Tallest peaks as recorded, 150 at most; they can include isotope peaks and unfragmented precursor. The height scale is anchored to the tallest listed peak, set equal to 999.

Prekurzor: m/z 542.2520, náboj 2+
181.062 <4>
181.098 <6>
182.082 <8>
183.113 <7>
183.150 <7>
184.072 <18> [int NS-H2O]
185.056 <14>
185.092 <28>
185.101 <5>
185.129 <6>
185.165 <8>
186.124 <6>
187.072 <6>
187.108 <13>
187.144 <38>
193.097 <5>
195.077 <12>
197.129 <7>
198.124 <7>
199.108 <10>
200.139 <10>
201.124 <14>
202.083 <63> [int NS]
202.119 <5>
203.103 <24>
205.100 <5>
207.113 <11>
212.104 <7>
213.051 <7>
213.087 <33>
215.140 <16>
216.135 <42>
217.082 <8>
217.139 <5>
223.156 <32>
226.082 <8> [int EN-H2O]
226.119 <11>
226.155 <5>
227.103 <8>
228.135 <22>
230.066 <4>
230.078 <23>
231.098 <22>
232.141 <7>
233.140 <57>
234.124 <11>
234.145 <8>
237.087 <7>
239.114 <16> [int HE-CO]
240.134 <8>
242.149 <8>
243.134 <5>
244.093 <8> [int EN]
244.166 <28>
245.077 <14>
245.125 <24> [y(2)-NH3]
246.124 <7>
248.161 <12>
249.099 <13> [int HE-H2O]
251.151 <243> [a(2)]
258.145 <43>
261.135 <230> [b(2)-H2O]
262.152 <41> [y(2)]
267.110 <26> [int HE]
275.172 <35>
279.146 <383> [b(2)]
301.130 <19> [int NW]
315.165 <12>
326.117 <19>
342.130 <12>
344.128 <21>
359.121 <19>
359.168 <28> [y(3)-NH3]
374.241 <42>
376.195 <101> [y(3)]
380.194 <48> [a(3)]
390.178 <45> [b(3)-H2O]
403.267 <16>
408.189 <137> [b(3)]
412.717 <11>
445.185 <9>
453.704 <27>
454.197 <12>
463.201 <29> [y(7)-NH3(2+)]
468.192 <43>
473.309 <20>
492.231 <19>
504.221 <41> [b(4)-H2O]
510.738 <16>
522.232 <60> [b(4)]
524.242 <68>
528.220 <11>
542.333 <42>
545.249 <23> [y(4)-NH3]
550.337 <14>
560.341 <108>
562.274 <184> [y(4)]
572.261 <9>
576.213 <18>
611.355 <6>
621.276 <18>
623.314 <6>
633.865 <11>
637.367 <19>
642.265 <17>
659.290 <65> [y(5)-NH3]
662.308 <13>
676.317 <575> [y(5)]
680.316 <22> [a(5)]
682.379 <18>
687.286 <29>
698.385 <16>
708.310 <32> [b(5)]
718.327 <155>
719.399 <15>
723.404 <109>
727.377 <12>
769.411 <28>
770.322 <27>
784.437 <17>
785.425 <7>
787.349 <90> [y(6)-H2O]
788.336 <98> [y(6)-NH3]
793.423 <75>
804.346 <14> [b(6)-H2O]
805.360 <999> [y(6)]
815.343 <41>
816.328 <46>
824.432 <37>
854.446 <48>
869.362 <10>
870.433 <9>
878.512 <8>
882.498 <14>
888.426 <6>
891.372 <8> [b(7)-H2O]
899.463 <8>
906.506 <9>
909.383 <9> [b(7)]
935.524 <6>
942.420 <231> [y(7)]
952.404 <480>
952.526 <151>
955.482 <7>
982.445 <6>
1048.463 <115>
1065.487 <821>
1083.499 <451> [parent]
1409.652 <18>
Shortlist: {"[Formyl]-LHENWNSR": "fairly confident, 85%", "another sequence or form": "doubtful, 15%"}
PTMs: formylation on the N-terminus
Molecular formula: C46H66N16O15
Calculated mass: 1082.4894 Da
Error: +0.1 ppm
Explained intensity: 54%

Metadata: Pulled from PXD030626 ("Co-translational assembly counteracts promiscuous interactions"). The sample is from Saccharomyces cerevisiae. Recorded for this sample: material: affinity pull-down eluate. For digestion, trypsin was used. What were the spectra measured on? Orbitrap Fusion Lumos. Fragments with a clear isotope pattern were recalculated as singly charged ions.